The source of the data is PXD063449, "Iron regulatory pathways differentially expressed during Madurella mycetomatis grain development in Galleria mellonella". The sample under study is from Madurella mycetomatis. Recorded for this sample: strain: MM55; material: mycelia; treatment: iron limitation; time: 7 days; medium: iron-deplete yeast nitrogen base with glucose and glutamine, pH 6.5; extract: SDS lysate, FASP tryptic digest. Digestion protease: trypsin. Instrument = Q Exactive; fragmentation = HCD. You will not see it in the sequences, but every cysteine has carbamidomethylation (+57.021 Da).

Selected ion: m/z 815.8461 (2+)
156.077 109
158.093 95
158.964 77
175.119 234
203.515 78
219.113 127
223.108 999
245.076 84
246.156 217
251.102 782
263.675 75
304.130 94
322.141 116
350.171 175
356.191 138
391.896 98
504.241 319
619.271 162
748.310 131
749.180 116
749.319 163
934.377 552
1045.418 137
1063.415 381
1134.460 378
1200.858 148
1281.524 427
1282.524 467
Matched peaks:
175.119  y1
246.156  y2
504.241  y4
619.271  y5
748.310  y6
934.377  y8
1063.415  y9
1134.460  y10
1281.524  y11
251.102  b2
350.171  b3
158.093  y1-NH3
223.108  a2
219.113  int FA
245.076  int ED
1282.524  y11 13C
Shortlist:
- SYVFAEGEEDEEAR - very high, 99%
Mods: none
Chemical formula: C69H99N17O29
Calculated monoisotopic mass: 1629.6795 Da
Precursor mass error: -1.1 ppm
Cleavages seen: 10 of 13
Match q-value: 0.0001
Source protein: Phosphoglycerate mutase-like protein (MMYC01_200060, A0A150ASQ7)
Residues the ladder does not order: S1-Y2, G7-E8